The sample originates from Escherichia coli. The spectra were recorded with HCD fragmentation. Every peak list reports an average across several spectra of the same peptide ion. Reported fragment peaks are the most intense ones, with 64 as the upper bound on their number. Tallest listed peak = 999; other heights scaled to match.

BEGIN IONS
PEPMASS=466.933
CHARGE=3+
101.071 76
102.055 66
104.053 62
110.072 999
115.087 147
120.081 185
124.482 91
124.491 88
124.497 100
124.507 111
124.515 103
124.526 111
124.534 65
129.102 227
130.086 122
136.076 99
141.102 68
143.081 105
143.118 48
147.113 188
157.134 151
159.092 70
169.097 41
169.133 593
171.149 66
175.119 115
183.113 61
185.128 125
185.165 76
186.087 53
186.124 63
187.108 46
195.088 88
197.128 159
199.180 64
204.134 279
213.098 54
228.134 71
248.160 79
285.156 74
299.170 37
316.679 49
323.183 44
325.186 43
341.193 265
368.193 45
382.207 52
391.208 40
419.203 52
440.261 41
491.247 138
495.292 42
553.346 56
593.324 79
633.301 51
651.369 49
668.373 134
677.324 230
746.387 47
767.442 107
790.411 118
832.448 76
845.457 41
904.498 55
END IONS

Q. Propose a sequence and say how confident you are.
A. PVQGLHVDLVHGK (99%)

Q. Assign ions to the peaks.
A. 110.072 [immonium H] | 169.133 [a2] | 204.134 [y2] | 341.193 [y3] | 129.102 [y1-H2O] | 147.113 [y1] | 197.128 [b2] | 668.373 [y6] | 130.086 [y1-NH3] | 767.442 [y7] | 195.088 [int(HG)] | 593.324 [y11-NH3++] | 101.071 [immonium Q] | 285.156 [int(VQG)] | 228.134 [int(VQ)] | 186.124 [y2-H2O] | 553.346 [y5] | 904.498 [y8] | 186.087 [int(QG)] | 382.207 [b4] | 316.679 [b6++] | 651.369 [y12++] | 187.108 [y2-NH3] | 323.183 [y3-H2O] | 325.186 [b3] | 495.292 [b5] | 440.261 [y4] | 299.170 [int(QGL)]

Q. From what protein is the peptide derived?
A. 5-methyltetrahydropteroyltriglutamate--homocysteine methyltransferase (metE, P25665), residues 258 to 270.

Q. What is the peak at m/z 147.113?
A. m/z: 147.113 | Ion: y1 | Description: the last residue (K), charge 1+

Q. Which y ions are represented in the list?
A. y1, y2, y3, y4, y5, y6, y7, y8 and y12.

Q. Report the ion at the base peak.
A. mz=110.072; ion=immonium H; description=the immonium ion of histidine